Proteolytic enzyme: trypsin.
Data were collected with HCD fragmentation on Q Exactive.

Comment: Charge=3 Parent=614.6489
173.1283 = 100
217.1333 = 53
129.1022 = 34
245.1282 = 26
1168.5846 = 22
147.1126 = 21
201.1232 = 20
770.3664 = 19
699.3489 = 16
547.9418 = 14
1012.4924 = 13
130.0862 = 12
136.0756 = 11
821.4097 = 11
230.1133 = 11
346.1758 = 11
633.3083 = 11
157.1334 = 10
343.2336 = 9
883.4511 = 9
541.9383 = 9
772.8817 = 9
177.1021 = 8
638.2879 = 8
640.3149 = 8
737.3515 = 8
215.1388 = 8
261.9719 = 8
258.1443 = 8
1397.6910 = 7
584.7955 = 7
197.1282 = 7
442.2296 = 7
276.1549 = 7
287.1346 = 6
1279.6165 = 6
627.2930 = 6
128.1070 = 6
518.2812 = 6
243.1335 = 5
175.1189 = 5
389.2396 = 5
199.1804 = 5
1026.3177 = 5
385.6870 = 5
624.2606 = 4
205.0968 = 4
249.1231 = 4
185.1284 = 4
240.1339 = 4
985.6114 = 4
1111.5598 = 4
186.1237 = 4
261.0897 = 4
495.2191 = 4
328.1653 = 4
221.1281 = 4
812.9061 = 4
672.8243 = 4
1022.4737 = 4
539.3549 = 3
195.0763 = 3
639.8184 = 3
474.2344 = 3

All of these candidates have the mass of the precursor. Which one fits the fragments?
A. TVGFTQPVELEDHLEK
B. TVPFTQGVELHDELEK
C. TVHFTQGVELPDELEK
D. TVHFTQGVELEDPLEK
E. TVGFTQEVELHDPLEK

Option B.

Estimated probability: 0.99
Peak identities:
* 129.10 = y1-H2O
* 130.09 = y1-NH3
* 147.11 = y1
* 173.13 = a2
* 197.13 = int. VP
* 201.12 = b2
* 215.14 = int. EL-CO
* 217.13 = int. PF-CO
* 221.13 = int. FT-CO
* 230.11 = int. TQ
* 243.13 = int. EL
* 245.13 = int. PF
* 249.12 = int. FT
* 258.14 = y2-H2O
* 276.15 = y2
* 287.13 = int. TQG
* 328.17 = int. PFT-H2O
* 346.18 = int. PFT
* 385.69 = y6++
* 389.24 = y3
* 442.23 = y7++
* 474.23 = int. PFTQ
* 495.22 = int. ELHD
* 518.28 = y4
* 547.94 = y14+++
* 584.80 = y10++
* 633.31 = y5
* 639.82 = y11-H2O++
* 640.31 = y11-NH3++
* 699.35 = y12++
* 770.37 = y6
* 772.88 = y13++
* 821.41 = y14++
* 883.45 = y7
* 1012.49 = y8
* 1111.56 = y9
* 1168.58 = y10
* 1279.62 = y11-NH3
* 1397.69 = y12